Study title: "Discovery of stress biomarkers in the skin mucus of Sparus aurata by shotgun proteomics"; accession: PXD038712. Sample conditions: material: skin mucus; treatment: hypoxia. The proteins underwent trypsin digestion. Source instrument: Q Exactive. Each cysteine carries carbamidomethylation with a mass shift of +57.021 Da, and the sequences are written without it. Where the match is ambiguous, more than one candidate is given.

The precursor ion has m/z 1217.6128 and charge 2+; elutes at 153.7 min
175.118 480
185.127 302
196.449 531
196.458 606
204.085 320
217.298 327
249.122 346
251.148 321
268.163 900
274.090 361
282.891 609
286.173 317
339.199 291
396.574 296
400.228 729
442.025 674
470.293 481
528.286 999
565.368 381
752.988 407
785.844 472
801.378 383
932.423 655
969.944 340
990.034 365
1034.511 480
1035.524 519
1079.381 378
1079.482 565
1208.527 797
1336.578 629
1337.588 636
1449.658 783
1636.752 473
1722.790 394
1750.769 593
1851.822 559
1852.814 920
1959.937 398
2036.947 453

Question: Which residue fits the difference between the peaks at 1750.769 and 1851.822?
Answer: The residue mass of threonine (T) is 101.048, which matches the gap of 101.053.

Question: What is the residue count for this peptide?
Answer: A total of 22 residues.

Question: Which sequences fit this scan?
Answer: ALTLALTDWLQEFMSADQPGAR
Estimated probability: 98%
Lower-ranked matches: none close

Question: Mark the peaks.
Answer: 528.286 (y5), 1852.814 (y16 isotope), 268.163 (b3-H2O), 1208.527 (y11), 1449.658 (y13), 400.228 (y4), 932.423 (y9), 1337.588 (y12 isotope), 1336.578 (y12), 1750.769 (y15), 1079.482 (y10), 1851.822 (y16), 470.293 (b5), 175.118 (y1), 801.378 (y8), 565.368 (b6-H2O), 286.173 (b3), 185.127 (b2)

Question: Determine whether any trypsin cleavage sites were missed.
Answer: Missed sites: 0.

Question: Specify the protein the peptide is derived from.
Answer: protein O-GlcNAcase (ogal, A0A671TJV9), residues 318 to 339.

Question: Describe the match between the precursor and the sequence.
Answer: The calculated m/z comes out at 1217.6072, for an error of +4.6 ppm.

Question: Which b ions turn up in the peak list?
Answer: b2, b3 and b5.